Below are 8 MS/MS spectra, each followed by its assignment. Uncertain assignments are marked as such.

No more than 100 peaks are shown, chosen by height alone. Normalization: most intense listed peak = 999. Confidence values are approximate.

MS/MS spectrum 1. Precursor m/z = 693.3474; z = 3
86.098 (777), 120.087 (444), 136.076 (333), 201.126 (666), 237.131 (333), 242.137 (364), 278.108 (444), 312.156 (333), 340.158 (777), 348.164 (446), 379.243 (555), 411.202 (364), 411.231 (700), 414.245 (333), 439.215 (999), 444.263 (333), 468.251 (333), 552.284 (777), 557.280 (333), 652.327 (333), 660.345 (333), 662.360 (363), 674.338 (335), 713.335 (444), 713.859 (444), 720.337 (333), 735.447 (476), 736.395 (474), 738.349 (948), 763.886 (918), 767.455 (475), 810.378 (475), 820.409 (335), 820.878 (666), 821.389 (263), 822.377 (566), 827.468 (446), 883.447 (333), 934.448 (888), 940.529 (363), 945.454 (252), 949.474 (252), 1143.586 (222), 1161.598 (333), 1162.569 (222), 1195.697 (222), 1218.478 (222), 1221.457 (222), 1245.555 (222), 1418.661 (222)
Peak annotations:
468.251: y4
720.337: y6
411.202: y7 2+
934.448: y8
1161.598: y10
763.886: y13 2+
820.409: y14 2+
340.158: b3
439.215: b4
1143.586: y10-H2O
736.395: b7-H2O
312.156: a3
86.098: imm. L/I
136.076: imm. Y
Leading candidate: (pyro)-QDIVLTTYNILTHDYGTK
P(correct): 90%

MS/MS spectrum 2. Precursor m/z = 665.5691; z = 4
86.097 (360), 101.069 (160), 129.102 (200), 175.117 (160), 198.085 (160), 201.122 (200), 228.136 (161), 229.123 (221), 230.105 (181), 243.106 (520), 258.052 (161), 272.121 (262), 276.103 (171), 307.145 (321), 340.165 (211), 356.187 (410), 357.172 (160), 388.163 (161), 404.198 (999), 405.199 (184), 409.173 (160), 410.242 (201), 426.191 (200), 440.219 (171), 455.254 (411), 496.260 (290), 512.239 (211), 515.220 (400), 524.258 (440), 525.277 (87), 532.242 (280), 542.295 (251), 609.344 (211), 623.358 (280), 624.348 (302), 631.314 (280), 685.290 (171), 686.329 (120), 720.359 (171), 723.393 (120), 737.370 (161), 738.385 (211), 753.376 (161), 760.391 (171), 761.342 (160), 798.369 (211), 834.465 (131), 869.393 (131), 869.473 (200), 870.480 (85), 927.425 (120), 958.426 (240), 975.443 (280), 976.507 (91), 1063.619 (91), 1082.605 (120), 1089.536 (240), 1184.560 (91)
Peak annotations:
307.145: y2
404.198: y3
532.242: y4
631.314: y5
975.443: y8
243.106: b2
356.187: b3
455.254: b4
542.295: b5
869.473: b8
129.102: y1-H2O
515.220: y4-NH3
958.426: y8-NH3
1184.560: y10-NH3
623.358: b6-H2O
723.393: b7-NH3
357.172: internal EVQ
86.097: imm. L/I
101.069: imm. Q
405.199: y3 isotope
870.480: b8 isotope
Leading candidate: NQLVSVVEESVC(cam)NLLNTEVQPC(cam)K
P(correct): 90%

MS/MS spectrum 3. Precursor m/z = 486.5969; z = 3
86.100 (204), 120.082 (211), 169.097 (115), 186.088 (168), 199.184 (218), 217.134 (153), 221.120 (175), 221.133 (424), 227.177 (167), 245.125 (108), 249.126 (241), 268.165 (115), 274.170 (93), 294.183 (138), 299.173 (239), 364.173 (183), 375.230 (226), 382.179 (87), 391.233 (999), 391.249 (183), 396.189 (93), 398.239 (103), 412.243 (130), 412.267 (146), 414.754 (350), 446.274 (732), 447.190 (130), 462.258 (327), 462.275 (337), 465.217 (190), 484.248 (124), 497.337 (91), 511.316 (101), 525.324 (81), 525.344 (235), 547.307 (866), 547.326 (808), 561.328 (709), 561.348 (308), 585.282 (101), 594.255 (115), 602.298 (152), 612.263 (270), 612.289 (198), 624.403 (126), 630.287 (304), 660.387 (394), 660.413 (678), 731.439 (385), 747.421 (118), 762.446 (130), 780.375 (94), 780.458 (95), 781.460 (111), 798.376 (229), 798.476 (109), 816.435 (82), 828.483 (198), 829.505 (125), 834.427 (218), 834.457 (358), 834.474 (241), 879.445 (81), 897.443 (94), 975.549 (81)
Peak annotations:
294.183: y2
391.233: y3
462.275: y4
561.348: y5
660.413: y6
731.439: y7
828.483: y8
414.754: y8 2+
975.549: y9
249.126: b2
396.189: b3
630.287: b5
798.376: b7
897.443: b8
465.217: b4-H2O
612.289: b5-H2O
780.375: b7-H2O
879.445: b8-H2O
221.133: a2
602.298: a5
268.165: internal PAV
120.082: imm. F
Leading candidate: TFFSFPAVVAPFK
P(correct): 99%

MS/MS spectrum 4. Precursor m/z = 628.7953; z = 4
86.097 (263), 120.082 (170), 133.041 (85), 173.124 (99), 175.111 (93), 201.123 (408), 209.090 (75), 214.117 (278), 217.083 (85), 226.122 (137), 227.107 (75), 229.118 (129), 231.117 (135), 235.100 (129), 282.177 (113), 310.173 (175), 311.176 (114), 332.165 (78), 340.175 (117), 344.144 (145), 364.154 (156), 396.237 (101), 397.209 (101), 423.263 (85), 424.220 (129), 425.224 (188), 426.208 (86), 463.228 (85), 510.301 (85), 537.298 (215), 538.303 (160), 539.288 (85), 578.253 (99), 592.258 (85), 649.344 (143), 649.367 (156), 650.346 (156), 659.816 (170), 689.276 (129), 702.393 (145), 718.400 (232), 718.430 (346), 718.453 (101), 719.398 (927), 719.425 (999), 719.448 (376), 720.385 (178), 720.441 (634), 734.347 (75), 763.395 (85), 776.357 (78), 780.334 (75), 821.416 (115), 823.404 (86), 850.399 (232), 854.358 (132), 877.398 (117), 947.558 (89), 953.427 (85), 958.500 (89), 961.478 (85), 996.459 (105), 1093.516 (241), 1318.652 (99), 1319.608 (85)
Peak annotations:
310.173: y2
423.263: y3
649.367: y5
763.395: y6
1093.516: y9
1318.652: y11
659.816: y11 2+
229.118: b2
344.144: b3
578.253: b5
854.358: b7
953.427: b8
961.478: y8-H2O
821.416: y14-NH3 2+
689.276: b6-H2O
201.123: a2
86.097: imm. L/I
120.082: imm. F
Leading candidate: DLDFSEFVIQPQNESNPELYK
P(correct): 99%

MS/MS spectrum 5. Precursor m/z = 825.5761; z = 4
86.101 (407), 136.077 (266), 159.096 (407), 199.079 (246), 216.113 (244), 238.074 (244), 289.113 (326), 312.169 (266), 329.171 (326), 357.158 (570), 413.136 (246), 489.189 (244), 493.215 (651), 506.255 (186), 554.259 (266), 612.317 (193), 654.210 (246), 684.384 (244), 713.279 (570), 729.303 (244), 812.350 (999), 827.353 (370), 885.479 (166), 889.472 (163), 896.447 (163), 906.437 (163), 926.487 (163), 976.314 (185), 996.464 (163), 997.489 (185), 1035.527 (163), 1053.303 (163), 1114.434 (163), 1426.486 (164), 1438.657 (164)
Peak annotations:
493.215: y4
713.279: y6
812.350: y7
996.464: y9
357.158: b3
136.077: imm. Y
Leading candidate: (ac)-AGWQSYVDNLM(ox)C(cam)DGC(cam)C(cam)QEAAIVGYC(cam)DAK
P(correct): 60%

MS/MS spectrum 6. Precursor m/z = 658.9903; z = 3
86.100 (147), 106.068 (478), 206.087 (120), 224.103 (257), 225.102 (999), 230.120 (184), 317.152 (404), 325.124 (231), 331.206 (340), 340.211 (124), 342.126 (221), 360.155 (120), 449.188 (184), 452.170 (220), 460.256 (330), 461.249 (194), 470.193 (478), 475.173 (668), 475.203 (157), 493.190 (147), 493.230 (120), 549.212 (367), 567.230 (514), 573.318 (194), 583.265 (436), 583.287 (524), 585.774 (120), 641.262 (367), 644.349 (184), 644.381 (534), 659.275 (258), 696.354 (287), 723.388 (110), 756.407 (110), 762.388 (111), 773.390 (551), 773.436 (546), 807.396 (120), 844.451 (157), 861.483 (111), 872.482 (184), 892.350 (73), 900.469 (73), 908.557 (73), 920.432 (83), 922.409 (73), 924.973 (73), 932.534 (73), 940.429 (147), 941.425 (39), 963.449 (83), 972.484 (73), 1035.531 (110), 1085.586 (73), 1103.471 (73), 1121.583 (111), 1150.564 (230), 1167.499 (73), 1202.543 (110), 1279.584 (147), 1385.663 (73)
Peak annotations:
331.206: y3
460.256: y4
644.381: y6
872.482: y8
1035.531: y9
1150.564: y10
1279.584: y11
342.126: b3
470.193: b4
583.265: b5
696.354: b6
940.429: b8
1103.471: b9
1202.543: b10
452.170: b4-H2O
807.396: b7-H2O
922.409: b8-H2O
941.425: b8 isotope
Leading candidate: (pyro)-QETQLLEDYVEAIEGVR
P(correct): 99%

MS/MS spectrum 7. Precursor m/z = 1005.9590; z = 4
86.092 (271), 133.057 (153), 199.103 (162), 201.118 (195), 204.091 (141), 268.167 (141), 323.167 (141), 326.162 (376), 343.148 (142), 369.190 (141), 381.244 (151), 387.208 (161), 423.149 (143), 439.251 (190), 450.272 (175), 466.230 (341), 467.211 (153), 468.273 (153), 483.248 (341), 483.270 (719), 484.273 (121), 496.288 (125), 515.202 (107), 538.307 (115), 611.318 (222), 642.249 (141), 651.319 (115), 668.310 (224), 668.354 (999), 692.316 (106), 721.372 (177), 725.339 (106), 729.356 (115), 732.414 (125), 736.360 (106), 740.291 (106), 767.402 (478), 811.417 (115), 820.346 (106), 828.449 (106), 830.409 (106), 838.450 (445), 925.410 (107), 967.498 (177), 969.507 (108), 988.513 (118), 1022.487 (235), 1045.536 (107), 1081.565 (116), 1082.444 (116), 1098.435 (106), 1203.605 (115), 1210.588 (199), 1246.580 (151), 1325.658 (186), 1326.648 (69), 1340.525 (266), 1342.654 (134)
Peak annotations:
483.270: y5
611.318: y6
668.354: y7
767.402: y8
838.450: y9
967.498: y10
1210.588: y12
642.249: b6
1022.487: b10
369.190: y4-NH3
466.230: y5-NH3
651.319: y7-NH3
326.162: y7-NH3 2+
268.167: internal PGL
439.251: internal PLDL
484.273: y5 isotope
Leading candidate: DC(cam)PTPAPGLLSLSC(cam)MLEPLDLGGGDEDENEAVGQPGGPR
P(correct): 60%

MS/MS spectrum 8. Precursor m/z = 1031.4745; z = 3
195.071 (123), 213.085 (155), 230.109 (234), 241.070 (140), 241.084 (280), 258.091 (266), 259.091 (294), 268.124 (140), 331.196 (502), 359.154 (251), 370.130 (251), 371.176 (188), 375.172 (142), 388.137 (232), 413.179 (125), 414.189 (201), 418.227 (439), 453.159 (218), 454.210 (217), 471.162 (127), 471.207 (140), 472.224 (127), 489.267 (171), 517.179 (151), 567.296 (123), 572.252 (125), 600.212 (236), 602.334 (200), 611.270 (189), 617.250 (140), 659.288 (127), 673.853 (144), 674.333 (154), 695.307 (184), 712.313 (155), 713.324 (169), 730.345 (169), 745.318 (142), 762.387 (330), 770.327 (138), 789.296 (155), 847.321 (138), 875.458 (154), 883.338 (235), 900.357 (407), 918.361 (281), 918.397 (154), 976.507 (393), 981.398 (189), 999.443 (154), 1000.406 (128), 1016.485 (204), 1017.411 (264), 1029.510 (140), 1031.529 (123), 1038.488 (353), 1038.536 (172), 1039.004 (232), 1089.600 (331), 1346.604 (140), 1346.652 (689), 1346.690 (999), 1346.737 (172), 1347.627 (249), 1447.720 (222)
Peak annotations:
331.196: y3
418.227: y4
489.267: y5
762.387: y7
875.458: y8
976.507: y9
1089.600: y10
1346.690: y12
673.853: y12 2+
1447.720: y13
1038.488: y20 2+
230.109: b2
359.154: b3
617.250: b5
847.321: b7
918.361: b8
1029.510: y20-H2O 2+
213.085: b2-NH3
471.162: b4-NH3
600.212: b5-NH3
900.357: b8-H2O
999.443: b9-H2O
1000.406: b9-NH3
258.091: internal PC(cam)
259.091: internal EE
371.176: internal PC(cam)L
Leading candidate: TQEEEETAVPTSQGTGTPC(cam)LTLC(cam)LASPSK
P(correct): 99%

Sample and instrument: The sample was obtained from Homo sapiens. Digestion of the proteins employed trypsin. MS used: TripleTOF 5600.